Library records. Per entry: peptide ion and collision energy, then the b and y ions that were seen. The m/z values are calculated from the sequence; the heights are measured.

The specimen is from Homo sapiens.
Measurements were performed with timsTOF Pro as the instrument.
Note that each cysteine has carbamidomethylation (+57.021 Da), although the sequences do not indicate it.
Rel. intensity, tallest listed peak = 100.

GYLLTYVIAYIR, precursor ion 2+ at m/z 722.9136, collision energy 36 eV
mass=221.09, height=67 (b2);
mass=334.18, height=63 (b3);
mass=447.26, height=63 (b4);
mass=451.27, height=56 (y3);
mass=522.30, height=75 (y4);
mass=548.31, height=100 (b5);
mass=635.39, height=17 (y5);
mass=734.46, height=76 (y6);
mass=897.52, height=69 (y7);
mass=998.57, height=45 (y8);
mass=1111.65, height=15 (y9)

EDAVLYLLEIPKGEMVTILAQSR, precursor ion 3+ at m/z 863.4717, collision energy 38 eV
mass=316.11, height=100 (b3);
mass=390.21, height=60 (y3);
mass=415.18, height=61 (b4);
mass=461.25, height=31 (y4);
mass=574.33, height=10 (y5);
mass=666.87, height=30 (y12^2+);
mass=687.41, height=20 (y6);
mass=691.33, height=24 (b6);
mass=715.40, height=45 (y13^2+);
mass=788.46, height=62 (y7);
mass=804.41, height=21 (b7);
mass=836.46, height=40 (y15^2+);
mass=887.53, height=38 (y8);
mass=949.54, height=51 (y17^2+);
mass=951.50, height=54 (b17^2+);
mass=1031.07, height=97 (y18^2+);
mass=1046.54, height=13 (b9);
mass=1087.62, height=52 (y19^2+);
mass=1147.61, height=23 (y10);
mass=1159.62, height=38 (b10);
mass=1172.67, height=63 (y21^2+);
mass=1204.64, height=43 (y11);
mass=1230.18, height=23 (y22^2+);
mass=1332.73, height=31 (y12);
mass=1429.78, height=37 (y13)

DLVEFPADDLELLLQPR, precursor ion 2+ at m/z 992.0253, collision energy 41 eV
mass=272.17, height=32 (y2);
mass=400.23, height=65 (y3);
mass=513.31, height=46 (y4);
mass=626.40, height=28 (y5);
mass=701.35, height=100 (b6);
mass=1115.53, height=29 (b10);
mass=1357.65, height=32 (b12);
mass=1583.82, height=57 (b14)

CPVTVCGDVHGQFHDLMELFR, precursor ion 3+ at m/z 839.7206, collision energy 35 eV
mass=258.09, height=22 (b2);
mass=322.19, height=12 (y2);
mass=357.16, height=68 (b3);
mass=435.27, height=54 (y3);
mass=458.21, height=38 (b4);
mass=462.24, height=73 (y7^2+);
mass=557.28, height=27 (b5);
mass=563.24, height=75 (b10^2+);
mass=591.76, height=96 (b11^2+);
mass=604.30, height=80 (y9^2+);
mass=655.78, height=72 (b12^2+);
mass=695.35, height=74 (y5);
mass=696.84, height=69 (y11^2+);
mass=717.31, height=38 (b6);
mass=765.37, height=67 (y12^2+);
mass=808.44, height=15 (y6);
mass=814.90, height=54 (y13^2+);
mass=855.36, height=65 (b15^2+);
mass=889.35, height=79 (b8);
mass=923.47, height=32 (y7);
mass=980.94, height=100 (y16^2+);
mass=988.42, height=47 (b9);
mass=1030.48, height=58 (y17^2+);
mass=1041.95, height=47 (b18^2+);
mass=1060.52, height=24 (y8);
mass=1081.00, height=67 (y18^2+);
mass=1130.54, height=53 (y19^2+);
mass=1179.06, height=59 (y20^2+);
mass=1207.59, height=24 (y9);
mass=1392.67, height=13 (y11);
mass=1457.63, height=29 (b13);
mass=1529.73, height=11 (y12)

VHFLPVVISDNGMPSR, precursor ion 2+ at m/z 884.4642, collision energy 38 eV
mass=237.13, height=61 (b2);
mass=384.20, height=57 (b3);
mass=497.29, height=70 (b4);
mass=661.31, height=53 (y6);
mass=693.41, height=11 (b6);
mass=792.48, height=51 (b7);
mass=1271.64, height=28 (y12);
mass=1384.73, height=100 (y13);
mass=1531.79, height=11 (y14)

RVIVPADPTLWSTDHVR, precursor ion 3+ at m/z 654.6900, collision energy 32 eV
mass=274.19, height=20 (y2);
mass=314.16, height=22 (y5^2+);
mass=369.26, height=24 (b3);
mass=376.23, height=26 (b7^2+);
mass=411.25, height=31 (y3);
mass=450.72, height=55 (y7^2+);
mass=468.33, height=100 (b4);
mass=475.28, height=26 (b9^2+);
mass=507.26, height=36 (y8^2+);
mass=526.27, height=25 (y4);
mass=531.82, height=23 (b10^2+);
mass=557.79, height=25 (y9^2+);
mass=606.31, height=44 (y10^2+);
mass=627.32, height=21 (y5);
mass=636.42, height=37 (b6);
mass=663.83, height=50 (y11^2+);
mass=714.35, height=59 (y6);
mass=747.87, height=32 (y13^2+);
mass=751.45, height=57 (b7);
mass=894.48, height=34 (b16^2+);
mass=900.43, height=38 (y7);
mass=903.48, height=20 (y16^2+);
mass=949.55, height=17 (b9);
mass=1013.52, height=24 (y8);
mass=1062.63, height=23 (b10);
mass=1114.56, height=28 (y9);
mass=1326.64, height=6 (y11)

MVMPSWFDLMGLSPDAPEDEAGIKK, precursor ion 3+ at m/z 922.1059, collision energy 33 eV
mass=231.12, height=76 (b2);
mass=362.16, height=94 (b3);
mass=493.76, height=92 (y9^2+);
mass=635.32, height=69 (y12^2+);
mass=645.39, height=45 (y6);
mass=678.84, height=48 (y13^2+);
mass=732.32, height=11 (b6);
mass=735.38, height=34 (y14^2+);
mass=1017.00, height=70 (y19^2+);
mass=1110.04, height=70 (y20^2+);
mass=1202.08, height=100 (y22^2+);
mass=1267.60, height=67 (y23^2+);
mass=1269.63, height=36 (y12);
mass=1317.13, height=58 (y24^2+);
mass=1356.66, height=11 (y13)

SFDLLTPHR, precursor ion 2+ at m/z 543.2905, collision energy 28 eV
mass=312.18, height=57 (y2);
mass=350.13, height=84 (b3);
mass=409.23, height=73 (y3);
mass=463.22, height=43 (b4);
mass=510.28, height=66 (y4);
mass=576.30, height=51 (b5);
mass=623.36, height=100 (y5);
mass=736.45, height=41 (y6);
mass=851.47, height=60 (y7);
mass=998.54, height=57 (y8)